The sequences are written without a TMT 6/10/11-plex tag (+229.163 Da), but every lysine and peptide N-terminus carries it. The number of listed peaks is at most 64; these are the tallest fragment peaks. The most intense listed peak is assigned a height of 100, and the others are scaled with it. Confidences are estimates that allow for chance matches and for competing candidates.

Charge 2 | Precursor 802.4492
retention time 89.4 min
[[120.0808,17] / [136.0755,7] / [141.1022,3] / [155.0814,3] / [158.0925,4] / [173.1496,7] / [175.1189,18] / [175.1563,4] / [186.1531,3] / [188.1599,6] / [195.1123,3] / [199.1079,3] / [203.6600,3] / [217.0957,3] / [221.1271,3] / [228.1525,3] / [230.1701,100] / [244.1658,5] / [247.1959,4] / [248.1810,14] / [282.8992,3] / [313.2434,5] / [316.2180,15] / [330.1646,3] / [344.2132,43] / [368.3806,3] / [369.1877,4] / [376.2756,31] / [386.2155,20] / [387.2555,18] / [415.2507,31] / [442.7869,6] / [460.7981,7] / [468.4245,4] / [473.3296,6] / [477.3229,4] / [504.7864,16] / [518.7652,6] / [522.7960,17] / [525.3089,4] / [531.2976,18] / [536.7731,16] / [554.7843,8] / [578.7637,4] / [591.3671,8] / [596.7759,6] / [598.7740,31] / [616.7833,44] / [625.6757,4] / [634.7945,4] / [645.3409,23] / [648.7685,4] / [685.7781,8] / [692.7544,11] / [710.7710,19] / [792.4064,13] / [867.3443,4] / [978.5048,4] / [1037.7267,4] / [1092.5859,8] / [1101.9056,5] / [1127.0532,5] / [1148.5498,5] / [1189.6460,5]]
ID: NAPPEFQNTK - 0.99
Modified residues: only the fixed ones | Molecular formula: C66[13C]8H116N16[15N]2O21 | Monoisotopic mass: 1602.8772 Da | Error: +4.2 ppm | Backbone bonds with an ion: 6 of 9 | From protein: Oxygen-evolving enhancer protein 1-1, chloroplastic (PSBO1, P23321) | Location: 153-162 | Species: Arabidopsis thaliana | Order taken from the database: P4-Q7
Peaks accounted for: imm(F) (120.08); cleaved tag (230.17); a1 (316.22); b1 (344.21); y1 (376.28); a2 (387.26); b2 (415.25); y2 (477.32); y3 (591.37); y6-NH3 (978.50); y7 (1092.59); y8 (1189.65)

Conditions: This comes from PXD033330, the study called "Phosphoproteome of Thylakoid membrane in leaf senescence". The sample comes from Arabidopsis thaliana. The sample: material: leaf thylakoid membrane; extract: phosphopeptides (Fe3+-NTA IMAC enrichment); fraction: 03. Peptides were generated by digestion with trypsin. The instrument in this experiment was Q Exactive.